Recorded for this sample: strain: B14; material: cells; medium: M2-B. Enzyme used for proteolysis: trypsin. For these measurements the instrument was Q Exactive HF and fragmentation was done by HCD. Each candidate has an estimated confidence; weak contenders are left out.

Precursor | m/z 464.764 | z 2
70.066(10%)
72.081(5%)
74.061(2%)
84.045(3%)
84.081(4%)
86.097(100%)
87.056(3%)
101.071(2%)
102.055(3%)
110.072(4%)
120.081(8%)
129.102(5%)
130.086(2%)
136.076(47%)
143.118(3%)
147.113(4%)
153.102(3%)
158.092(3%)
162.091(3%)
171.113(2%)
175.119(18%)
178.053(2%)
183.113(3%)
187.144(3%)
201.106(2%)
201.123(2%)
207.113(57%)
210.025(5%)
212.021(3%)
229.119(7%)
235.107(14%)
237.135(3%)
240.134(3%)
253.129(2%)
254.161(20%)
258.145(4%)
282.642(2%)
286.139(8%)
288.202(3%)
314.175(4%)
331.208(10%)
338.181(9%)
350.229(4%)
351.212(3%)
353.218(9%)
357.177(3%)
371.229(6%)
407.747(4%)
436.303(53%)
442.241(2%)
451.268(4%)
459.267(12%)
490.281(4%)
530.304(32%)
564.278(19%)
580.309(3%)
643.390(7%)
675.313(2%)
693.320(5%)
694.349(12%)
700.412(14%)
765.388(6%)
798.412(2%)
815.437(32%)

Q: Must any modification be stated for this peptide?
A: Yes. To report: deamidation on N2.

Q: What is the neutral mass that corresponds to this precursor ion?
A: The calculation (m/z − 1.00728) × 2 returns 927.513 Da.

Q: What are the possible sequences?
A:
1) LN[Deamidated]GLAQGVR | almost certain

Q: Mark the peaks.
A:
m/z 72.08: imm(V)
m/z 84.05: imm(Q-NH3)
m/z 86.10: imm(L/I)
m/z 101.07: imm(Q)
m/z 143.12: GL-CO internal
m/z 158.09: y1-NH3
m/z 171.11: GL internal
m/z 175.12: y1
m/z 201.12: a2
m/z 229.12: b2
m/z 258.15: a3
m/z 286.14: b3
m/z 331.21: y3
m/z 357.18: N[Deamidated]GLA internal
m/z 442.24: y4-NH3
m/z 459.27: y4
m/z 530.30: y5
m/z 580.31: b6-H2O
m/z 643.39: y6
m/z 700.41: y7
m/z 798.41: y8-NH3
m/z 815.44: y8

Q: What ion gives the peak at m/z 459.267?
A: The peak at m/z 459.267 belongs to y4, i.e. the last 4 residues (QGVR), charge 1+.

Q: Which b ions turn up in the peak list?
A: b2 and b3.

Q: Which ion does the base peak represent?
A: The ion at m/z 86.097 is imm(L/I), corresponding to the immonium ion of leucine or isoleucine.